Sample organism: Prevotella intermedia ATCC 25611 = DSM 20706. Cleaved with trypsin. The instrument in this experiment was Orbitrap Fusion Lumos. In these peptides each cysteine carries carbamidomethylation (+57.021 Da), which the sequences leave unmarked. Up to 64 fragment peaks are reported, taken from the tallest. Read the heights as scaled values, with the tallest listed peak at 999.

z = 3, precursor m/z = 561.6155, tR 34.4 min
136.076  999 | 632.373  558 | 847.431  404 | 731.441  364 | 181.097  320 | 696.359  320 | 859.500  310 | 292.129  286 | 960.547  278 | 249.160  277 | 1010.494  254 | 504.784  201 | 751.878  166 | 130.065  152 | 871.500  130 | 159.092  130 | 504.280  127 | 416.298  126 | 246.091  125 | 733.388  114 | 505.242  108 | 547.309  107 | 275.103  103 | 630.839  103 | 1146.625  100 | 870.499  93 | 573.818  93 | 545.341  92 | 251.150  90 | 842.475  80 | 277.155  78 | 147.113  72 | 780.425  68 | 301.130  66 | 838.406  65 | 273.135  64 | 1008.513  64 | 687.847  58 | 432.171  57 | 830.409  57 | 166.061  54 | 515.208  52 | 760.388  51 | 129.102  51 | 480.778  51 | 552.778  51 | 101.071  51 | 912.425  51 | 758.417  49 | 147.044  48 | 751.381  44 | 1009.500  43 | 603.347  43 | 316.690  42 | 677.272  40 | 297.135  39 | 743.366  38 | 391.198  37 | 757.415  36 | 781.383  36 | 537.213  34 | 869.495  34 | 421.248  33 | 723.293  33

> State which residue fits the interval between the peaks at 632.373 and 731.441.
The difference is 99.068, which corresponds to valine (V), residue mass 99.068.

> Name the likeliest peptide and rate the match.
YQMNWTQVSELRK
Certainty: secure, 99%

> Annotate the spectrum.
imm(Q) 101.07, y1-H2O 129.10, imm(Y) 136.08, y1 147.11, imm(W) 159.09, int MN 246.09, int NW-CO 273.14, b2-NH3 275.10, b2 292.13, int NW 301.13, y5^2 316.69, y3 416.30, y7-H2O^2 421.25, int MNW 432.17, y8^2 480.78, b4 537.21, y4 545.34, y9^2 573.82, y10^2 630.84, y5 632.37, y11-NH3^2 687.85, y11^2 696.36, b5 723.29, y6 731.44, y12-H2O^2 751.38, y12-NH3^2 751.88, y12^2 760.39, y7-NH3 842.48, y7 859.50, y8 960.55, y9 1146.63
Apparently also in the isolation window: IYNWGTLEK (2+, m/z 562.29): b2 277.16, b3 391.20, y5 547.31, y6 733.39, y7 847.43, y8 1010.49